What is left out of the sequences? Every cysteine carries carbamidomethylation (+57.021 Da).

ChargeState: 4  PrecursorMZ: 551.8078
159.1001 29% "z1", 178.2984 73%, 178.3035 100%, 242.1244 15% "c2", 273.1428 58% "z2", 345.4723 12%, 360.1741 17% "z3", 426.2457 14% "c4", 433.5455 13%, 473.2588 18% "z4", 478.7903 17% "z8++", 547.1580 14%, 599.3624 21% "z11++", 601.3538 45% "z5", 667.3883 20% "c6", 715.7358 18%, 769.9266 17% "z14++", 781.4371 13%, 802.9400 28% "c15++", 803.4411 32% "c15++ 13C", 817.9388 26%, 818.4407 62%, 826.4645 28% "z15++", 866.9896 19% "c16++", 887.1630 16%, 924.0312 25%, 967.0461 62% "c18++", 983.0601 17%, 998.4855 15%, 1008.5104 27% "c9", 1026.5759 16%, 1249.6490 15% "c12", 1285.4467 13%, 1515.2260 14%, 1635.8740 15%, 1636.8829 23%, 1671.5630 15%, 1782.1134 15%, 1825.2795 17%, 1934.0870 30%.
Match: HSIAQLDPEALGNIKKLSNR
Estimated confidence: high
Modified residues: none; Elemental formula: C95H162N30O30; Precursor error: -2.4 ppm; Explained intensity: 46%; Bond coverage: 11 of 19; From protein: Borealin (CDCA8, Q53HL2); Protein positions: 249-268; Species: Homo sapiens; Precursor neutral mass: 2203.202 Da

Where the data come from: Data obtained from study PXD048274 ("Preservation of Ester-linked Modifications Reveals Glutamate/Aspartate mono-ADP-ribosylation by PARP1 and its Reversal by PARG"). Species of origin: Homo sapiens. Experimental condition: strain: U2OS; material: cells; genotype: HPF1 knockout; treatment: hydrogen peroxide; dose: 2 mM; time: 10 min; extract: whole cell lysate, mono-ADP-ribose peptide enrichment. Digestion was done with trypsin. Which instrument and fragmentation? Orbitrap Fusion Lumos and ETD.